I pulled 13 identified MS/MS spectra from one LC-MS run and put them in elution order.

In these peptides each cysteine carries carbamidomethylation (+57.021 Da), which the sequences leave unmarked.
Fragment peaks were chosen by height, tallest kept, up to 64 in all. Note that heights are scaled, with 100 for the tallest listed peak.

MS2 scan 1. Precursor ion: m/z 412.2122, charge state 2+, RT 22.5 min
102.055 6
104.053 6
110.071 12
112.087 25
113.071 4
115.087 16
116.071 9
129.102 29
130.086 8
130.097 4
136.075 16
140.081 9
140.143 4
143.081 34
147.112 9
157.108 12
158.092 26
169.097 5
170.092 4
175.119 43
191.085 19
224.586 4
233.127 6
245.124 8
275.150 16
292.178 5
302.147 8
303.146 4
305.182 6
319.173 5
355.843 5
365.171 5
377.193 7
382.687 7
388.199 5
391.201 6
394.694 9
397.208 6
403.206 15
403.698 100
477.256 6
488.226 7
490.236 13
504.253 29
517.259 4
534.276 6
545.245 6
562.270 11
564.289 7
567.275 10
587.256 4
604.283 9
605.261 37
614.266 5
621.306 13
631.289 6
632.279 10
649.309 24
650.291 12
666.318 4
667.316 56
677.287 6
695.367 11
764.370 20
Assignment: RYGQGSR (confidence 0.99)
Cleavages seen: 6 of 6
Fragment ions: 175.119 is y1, 319.173 is y3, 504.253 is y5, 667.316 is y6, 377.193 is b3, 562.270 is b5, 649.309 is b6, 157.108 is y1-H2O, 158.092 is y1-NH3, 245.124 is y2-NH3, 302.147 is y3-NH3, 650.291 is y6-NH3, 303.146 is b2-NH3, 488.226 is b4-NH3, 545.245 is b5-NH3, 631.289 is b6-H2O, 632.279 is b6-NH3, 292.178 is a2, 534.276 is a5, 621.306 is a6, 403.206 is parent-H2O(2+), 403.698 is parent-NH3(2+), 112.087 is immonium R-NH3, 136.075 is immonium Y

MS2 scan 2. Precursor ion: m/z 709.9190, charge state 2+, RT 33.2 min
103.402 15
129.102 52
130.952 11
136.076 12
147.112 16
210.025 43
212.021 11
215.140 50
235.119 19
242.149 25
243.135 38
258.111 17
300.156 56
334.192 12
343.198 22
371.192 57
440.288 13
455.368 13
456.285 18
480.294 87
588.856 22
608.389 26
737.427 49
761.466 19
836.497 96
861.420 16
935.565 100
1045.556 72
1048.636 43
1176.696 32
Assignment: LEGAIVVEKPHVK (confidence 0.99)
Cleavages seen: 9 of 12
Fragment ions: 147.112 is y1, 480.294 is y4, 608.389 is y5, 737.427 is y6, 836.497 is y7, 935.565 is y8, 1048.636 is y9, 1176.696 is y11, 588.856 is y11(2+), 243.135 is b2, 300.156 is b3, 371.192 is b4, 129.102 is y1-H2O, 215.140 is a2, 343.198 is a4, 235.119 is PH internal, 242.149 is GAI internal

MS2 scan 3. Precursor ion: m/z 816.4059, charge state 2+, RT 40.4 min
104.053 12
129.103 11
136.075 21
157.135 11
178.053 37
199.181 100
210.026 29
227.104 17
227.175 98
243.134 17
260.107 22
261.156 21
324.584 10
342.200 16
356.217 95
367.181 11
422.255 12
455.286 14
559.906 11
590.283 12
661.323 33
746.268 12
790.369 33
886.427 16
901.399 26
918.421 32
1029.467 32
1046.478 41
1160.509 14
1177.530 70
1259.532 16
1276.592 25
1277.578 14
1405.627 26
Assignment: ILEVMQQEANNTNK (confidence 0.99)
Cleavages seen: 9 of 13
Fragment ions: 261.156 is y2, 590.283 is y5, 661.323 is y6, 790.369 is y7, 918.421 is y8, 1046.478 is y9, 1177.530 is y10, 1276.592 is y11, 1405.627 is y12, 227.175 is b2, 356.217 is b3, 455.286 is b4, 129.103 is y1-H2O, 901.399 is y8-NH3, 1029.467 is y9-NH3, 1160.509 is y10-NH3, 199.181 is a2, 243.134 is LE internal, 260.107 is MQ internal, 342.200 is LEV internal, 104.053 is immonium M

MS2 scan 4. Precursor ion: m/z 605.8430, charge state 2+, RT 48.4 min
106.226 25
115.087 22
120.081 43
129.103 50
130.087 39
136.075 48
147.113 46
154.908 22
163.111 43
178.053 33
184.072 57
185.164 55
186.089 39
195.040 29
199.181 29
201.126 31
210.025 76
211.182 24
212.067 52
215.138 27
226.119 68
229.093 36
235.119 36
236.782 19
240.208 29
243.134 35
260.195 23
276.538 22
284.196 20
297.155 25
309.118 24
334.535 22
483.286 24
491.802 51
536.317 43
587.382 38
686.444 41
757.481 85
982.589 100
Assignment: NNPQAVLDVLK (confidence 0.99)
Cleavages seen: 6 of 10
Fragment ions: 147.113 is y1, 260.195 is y2, 587.382 is y5, 686.444 is y6, 757.481 is y7, 982.589 is y9, 491.802 is y9(2+), 229.093 is b2, 129.103 is y1-H2O, 130.087 is y1-NH3, 483.286 is y9-NH3(2+), 212.067 is b2-NH3, 309.118 is b3-NH3, 284.196 is AVL internal, 297.155 is PQA internal

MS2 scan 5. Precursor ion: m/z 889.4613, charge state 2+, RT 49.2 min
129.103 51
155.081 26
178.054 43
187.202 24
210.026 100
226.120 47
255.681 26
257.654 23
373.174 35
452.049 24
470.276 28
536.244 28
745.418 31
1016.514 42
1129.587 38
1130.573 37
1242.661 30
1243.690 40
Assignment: ATAEYLLTHEFIGNAK (confidence 0.90)
Cleavages seen: 4 of 15
Fragment ions: 1016.514 is y9, 1129.587 is y10, 1242.661 is y11, 373.174 is b4, 536.244 is b5, 129.103 is y1-H2O, 155.081 is b2-H2O, 226.120 is b3-H2O

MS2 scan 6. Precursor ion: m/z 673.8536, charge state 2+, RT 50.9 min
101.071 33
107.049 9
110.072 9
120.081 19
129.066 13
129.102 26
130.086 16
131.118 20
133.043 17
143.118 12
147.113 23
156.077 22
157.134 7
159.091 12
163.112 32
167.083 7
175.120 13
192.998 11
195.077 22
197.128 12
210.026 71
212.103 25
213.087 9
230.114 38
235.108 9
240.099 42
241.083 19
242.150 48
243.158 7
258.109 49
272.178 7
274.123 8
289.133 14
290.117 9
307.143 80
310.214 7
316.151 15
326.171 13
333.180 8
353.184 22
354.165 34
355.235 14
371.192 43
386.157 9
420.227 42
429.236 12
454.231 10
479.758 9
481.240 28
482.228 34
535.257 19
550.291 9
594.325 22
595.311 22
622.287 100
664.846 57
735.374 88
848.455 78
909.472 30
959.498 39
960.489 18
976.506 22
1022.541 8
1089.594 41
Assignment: QELQLISDLCK (confidence 0.99)
Cleavages seen: 9 of 10
Fragment ions: 147.113 is y1, 307.143 is y2, 420.227 is y3, 535.257 is y4, 622.287 is y5, 735.374 is y6, 848.455 is y7, 976.506 is y8, 1089.594 is y9, 258.109 is b2, 371.192 is b3, 129.102 is y1-H2O, 130.086 is y1-NH3, 289.133 is y2-H2O, 290.117 is y2-NH3, 479.758 is y8-H2O(2+), 240.099 is b2-H2O, 241.083 is b2-NH3, 353.184 is b3-H2O, 354.165 is b3-NH3, 481.240 is b4-H2O, 482.228 is b4-NH3, 594.325 is b5-H2O, 595.311 is b5-NH3, 909.472 is b8-H2O, 101.071 is a1, 230.114 is a2, 664.846 is parent-H2O(2+), 242.150 is LQ internal, 274.123 is LC internal, 316.151 is ISD internal, 355.235 is LQL internal, 429.236 is LISD internal, 133.043 is immonium C(cam)

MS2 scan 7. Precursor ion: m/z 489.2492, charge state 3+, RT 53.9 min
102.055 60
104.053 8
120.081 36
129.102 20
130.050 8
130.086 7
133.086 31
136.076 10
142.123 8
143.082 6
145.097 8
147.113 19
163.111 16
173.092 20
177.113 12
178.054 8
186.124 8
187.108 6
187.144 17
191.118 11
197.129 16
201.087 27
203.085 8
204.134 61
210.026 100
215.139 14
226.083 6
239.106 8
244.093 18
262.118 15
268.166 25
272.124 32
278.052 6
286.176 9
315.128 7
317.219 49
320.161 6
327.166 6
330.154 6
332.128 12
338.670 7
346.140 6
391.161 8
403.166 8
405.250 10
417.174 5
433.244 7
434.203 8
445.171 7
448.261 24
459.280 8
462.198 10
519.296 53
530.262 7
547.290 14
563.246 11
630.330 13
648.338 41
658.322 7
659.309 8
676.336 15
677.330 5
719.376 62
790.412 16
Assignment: ITAFNEAAEAMLGK (confidence 0.99)
Cleavages seen: 12 of 13
Fragment ions: 147.113 is y1, 204.134 is y2, 317.219 is y3, 448.261 is y4, 519.296 is y5, 648.338 is y6, 719.376 is y7, 790.412 is y8, 215.139 is b2, 286.176 is b3, 433.244 is b4, 547.290 is b5, 676.336 is b6, 129.102 is y1-H2O, 130.086 is y1-NH3, 186.124 is y2-H2O, 187.108 is y2-NH3, 630.330 is y6-H2O, 197.129 is b2-H2O, 268.166 is b3-H2O, 530.262 is b5-NH3, 658.322 is b6-H2O, 659.309 is b6-NH3, 187.144 is a2, 405.250 is a4, 143.082 is AA internal, 145.097 is TA-CO internal, 173.092 is TA internal, 201.087 is EA internal, 203.085 is AM internal, 226.083 is NE-H2O internal, 244.093 is NE internal, 262.118 is FN internal, 272.124 is EAA internal, 315.128 is NEA internal, 320.161 is TAF internal, 332.128 is EAM internal, 391.161 is FNE internal, 403.166 is AEAM internal, 434.203 is TAFN internal, 462.198 is AFNE internal, 102.055 is immonium E, 104.053 is immonium M, 120.081 is immonium F

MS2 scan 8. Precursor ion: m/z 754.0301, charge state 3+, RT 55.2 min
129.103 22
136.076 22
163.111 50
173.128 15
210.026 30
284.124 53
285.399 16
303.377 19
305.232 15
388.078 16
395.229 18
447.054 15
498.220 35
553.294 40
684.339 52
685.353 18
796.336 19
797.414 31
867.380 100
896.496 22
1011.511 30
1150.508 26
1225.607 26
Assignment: GVCDHAGVAPADVDVLMGTFTK (confidence 0.90)
Cleavages seen: 10 of 21
Fragment ions: 395.229 is y3, 553.294 is y5, 684.339 is y6, 797.414 is y7, 896.496 is y8, 1011.511 is y9, 1225.607 is y11, 796.336 is b8, 867.380 is b9, 1150.508 is b12, 129.103 is a2, 284.124 is PAD internal, 498.220 is PADVD internal

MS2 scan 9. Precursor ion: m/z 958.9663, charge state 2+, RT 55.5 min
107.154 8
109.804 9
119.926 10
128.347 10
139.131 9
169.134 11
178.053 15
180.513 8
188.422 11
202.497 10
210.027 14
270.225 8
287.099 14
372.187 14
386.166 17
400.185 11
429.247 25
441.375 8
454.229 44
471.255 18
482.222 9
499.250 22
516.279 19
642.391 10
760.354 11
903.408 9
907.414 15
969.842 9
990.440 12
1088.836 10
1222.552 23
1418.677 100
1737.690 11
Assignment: VGDNLPVSDLFEDSPANK (confidence 0.90)
Cleavages seen: 7 of 17
Fragment ions: 429.247 is y4, 516.279 is y5, 760.354 is y7, 907.414 is y8, 1222.552 is y11, 1418.677 is y13, 386.166 is b4, 499.250 is b5, 482.222 is b5-NH3, 471.255 is a5, 287.099 is GDN internal, 400.185 is GDNL internal

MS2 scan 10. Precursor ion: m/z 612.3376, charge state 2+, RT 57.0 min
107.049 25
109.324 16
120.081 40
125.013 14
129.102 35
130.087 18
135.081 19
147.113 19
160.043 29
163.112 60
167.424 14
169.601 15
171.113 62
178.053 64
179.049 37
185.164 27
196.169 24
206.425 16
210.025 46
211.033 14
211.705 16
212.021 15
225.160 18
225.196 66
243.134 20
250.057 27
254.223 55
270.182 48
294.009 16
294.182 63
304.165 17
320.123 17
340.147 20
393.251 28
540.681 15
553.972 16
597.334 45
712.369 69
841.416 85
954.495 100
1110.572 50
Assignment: LGVLEDGFVFK (confidence 0.99)
Cleavages seen: 7 of 10
Fragment ions: 147.113 is y1, 294.182 is y2, 393.251 is y3, 712.369 is y6, 841.416 is y7, 954.495 is y8, 171.113 is b2, 270.182 is b3, 129.102 is y1-H2O, 130.087 is y1-NH3, 243.134 is LE internal, 304.165 is GFV internal, 320.123 is DGF internal, 120.081 is immonium F

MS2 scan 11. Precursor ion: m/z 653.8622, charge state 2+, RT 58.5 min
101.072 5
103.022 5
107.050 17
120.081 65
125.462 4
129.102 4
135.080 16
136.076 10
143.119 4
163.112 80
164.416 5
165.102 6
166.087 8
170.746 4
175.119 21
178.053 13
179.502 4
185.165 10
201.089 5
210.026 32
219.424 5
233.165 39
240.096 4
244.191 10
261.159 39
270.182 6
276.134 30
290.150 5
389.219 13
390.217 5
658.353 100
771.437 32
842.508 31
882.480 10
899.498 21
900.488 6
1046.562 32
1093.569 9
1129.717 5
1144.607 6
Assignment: FLFQLPASIDR (confidence 0.99)
Cleavages seen: 6 of 10
Fragment ions: 175.119 is y1, 290.150 is y2, 658.353 is y6, 771.437 is y7, 899.498 is y8, 1046.562 is y9, 261.159 is b2, 390.217 is b3-H2O, 233.165 is a2, 276.134 is FQ internal, 389.219 is LFQ internal, 101.072 is immonium Q, 120.081 is immonium F

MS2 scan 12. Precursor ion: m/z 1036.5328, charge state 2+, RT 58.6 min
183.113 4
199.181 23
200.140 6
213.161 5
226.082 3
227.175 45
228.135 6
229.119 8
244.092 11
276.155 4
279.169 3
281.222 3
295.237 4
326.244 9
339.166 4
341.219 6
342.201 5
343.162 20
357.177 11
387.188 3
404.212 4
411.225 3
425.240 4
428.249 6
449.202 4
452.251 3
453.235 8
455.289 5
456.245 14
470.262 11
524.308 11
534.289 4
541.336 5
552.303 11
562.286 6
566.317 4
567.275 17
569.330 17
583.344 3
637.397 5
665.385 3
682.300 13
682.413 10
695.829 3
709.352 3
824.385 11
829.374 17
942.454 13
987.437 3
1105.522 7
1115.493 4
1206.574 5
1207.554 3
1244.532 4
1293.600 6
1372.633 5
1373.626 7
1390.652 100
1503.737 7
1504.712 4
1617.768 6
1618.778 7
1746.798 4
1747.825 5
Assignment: ILVENLPSTYLFDYQEK (confidence 0.99)
Cleavages seen: 14 of 16
Fragment ions: 276.155 is y2, 404.212 is y3, 567.275 is y4, 682.300 is y5, 829.374 is y6, 942.454 is y7, 1105.522 is y8, 1206.574 is y9, 1293.600 is y10, 1390.652 is y11, 695.829 is y11(2+), 1503.737 is y12, 1617.768 is y13, 1746.798 is y14, 227.175 is b2, 326.244 is b3, 455.289 is b4, 569.330 is b5, 682.413 is b6, 387.188 is y3-NH3, 1372.633 is y11-H2O, 1373.626 is y11-NH3, 552.303 is b5-NH3, 665.385 is b6-NH3, 199.181 is a2, 541.336 is a5, 200.140 is NL-CO internal, 213.161 is LV internal, 226.082 is EN-H2O internal, 228.135 is NL internal, 229.119 is VE internal, 244.092 is EN internal, 339.166 is ENL-H2O internal, 342.201 is LVE internal, 343.162 is VEN internal, 357.177 is ENL internal, 449.202 is PSTY internal, 456.245 is LVEN internal, 562.286 is PSTYL internal, 709.352 is PSTYLF internal, 1618.778 is y13 isotope

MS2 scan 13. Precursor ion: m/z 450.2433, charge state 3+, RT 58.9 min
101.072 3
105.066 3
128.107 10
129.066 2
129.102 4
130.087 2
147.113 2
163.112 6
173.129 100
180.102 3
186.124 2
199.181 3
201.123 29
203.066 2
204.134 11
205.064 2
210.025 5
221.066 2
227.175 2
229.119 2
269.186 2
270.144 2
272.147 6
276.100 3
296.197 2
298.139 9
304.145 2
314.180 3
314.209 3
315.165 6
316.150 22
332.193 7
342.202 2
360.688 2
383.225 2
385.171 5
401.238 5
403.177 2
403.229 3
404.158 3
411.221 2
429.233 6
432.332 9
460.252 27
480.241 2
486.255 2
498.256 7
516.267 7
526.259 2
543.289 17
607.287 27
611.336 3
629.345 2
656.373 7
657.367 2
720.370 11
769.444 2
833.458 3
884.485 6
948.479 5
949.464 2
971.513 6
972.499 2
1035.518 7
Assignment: SIISDLLM[Oxidation]GAQGK (confidence 0.99)
Cleavages seen: 11 of 12
Fragment ions: 147.113 is y1, 204.134 is y2, 332.193 is y3, 403.229 is y4, 460.252 is y5, 607.287 is y6, 304.145 is y6(2+), 720.370 is y7, 360.688 is y7(2+), 833.458 is y8, 948.479 is y9, 1035.518 is y10, 201.123 is b2, 314.209 is b3, 401.238 is b4, 516.267 is b5, 629.345 is b6, 129.102 is y1-H2O, 130.087 is y1-NH3, 186.124 is y2-H2O, 314.180 is y3-H2O, 315.165 is y3-NH3, 543.289 is y6-CH4SO, 272.147 is y6-CH4SO(2+), 656.373 is y7-CH4SO, 884.485 is y9-CH4SO, 971.513 is y10-CH4SO, 296.197 is b3-H2O, 383.225 is b4-H2O, 498.256 is b5-H2O, 611.336 is b6-H2O, 173.129 is a2, 129.066 is GA internal, 199.181 is II-CO internal, 203.066 is SD internal, 205.064 is M[Oxidation]G internal, 227.175 is II internal, 229.119 is DL internal, 276.100 is M[Oxidation]GA internal, 298.139 is ISD-H2O internal, 316.150 is ISD internal, 342.202 is DLL internal, 404.158 is M[Oxidation]GAQ internal, 429.233 is IISD internal, 101.072 is immonium Q

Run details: The proteins were cleaved with trypsin. Precursors were fragmented using HCD; instrument: Q Exactive.